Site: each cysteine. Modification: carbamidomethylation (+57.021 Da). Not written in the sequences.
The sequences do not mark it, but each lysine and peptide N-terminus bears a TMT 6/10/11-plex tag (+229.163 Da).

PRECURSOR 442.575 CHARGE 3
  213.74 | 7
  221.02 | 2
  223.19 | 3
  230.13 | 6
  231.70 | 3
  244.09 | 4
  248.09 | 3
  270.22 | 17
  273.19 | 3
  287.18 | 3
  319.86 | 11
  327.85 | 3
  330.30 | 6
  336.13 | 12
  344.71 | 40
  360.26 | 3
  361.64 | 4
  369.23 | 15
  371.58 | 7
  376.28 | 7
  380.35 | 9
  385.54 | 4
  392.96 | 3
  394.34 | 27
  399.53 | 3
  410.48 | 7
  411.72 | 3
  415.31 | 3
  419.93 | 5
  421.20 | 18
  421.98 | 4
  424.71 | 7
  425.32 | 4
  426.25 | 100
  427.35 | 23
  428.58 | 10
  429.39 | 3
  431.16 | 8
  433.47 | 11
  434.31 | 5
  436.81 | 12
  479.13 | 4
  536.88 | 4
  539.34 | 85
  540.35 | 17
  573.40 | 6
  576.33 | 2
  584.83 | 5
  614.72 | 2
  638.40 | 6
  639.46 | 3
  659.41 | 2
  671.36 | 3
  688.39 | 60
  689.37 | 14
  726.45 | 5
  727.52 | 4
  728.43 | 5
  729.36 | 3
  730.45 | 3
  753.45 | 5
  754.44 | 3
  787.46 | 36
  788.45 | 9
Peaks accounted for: 270.22 y_5++; 319.86 y_6++; 344.71 b_4++; 369.23 y_3; 394.34 b_5++; 426.25 y_4; 427.35 y_4 M+1; 436.81 p-H2O+++; 539.34 y_5; 540.35 y_5 M+1; 573.40 b_3; 576.33 b_9++; 638.40 y_6; 639.46 y_6 M+1; 671.36 b_4-NH3; 688.39 b_4; 689.37 b_4 M+1; 753.45 y_7; 754.44 y_7 M+1; 787.46 b_5; 788.45 b_5 M+1
Shortlist:
* SQQDVLGGHR | 99%
Formula: C52[13C]4H93N18[15N]O18
Theoretical neutral mass: 1324.7051 Da
Explained intensity: 70%
Order not fixed by the main ion series: S1-Q3, G8-H9

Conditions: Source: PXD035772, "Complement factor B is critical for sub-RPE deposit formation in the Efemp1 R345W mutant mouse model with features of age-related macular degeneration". Biological source: Mus musculus. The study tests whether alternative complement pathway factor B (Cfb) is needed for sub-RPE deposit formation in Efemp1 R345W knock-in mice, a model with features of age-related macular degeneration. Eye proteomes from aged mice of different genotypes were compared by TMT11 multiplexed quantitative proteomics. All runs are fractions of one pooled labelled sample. Digestion of the proteins employed trypsin. Which instrument and fragmentation? Orbitrap Fusion Lumos and CID. Low-resolution MS/MS; allow 0.5 m/z on fragment masses.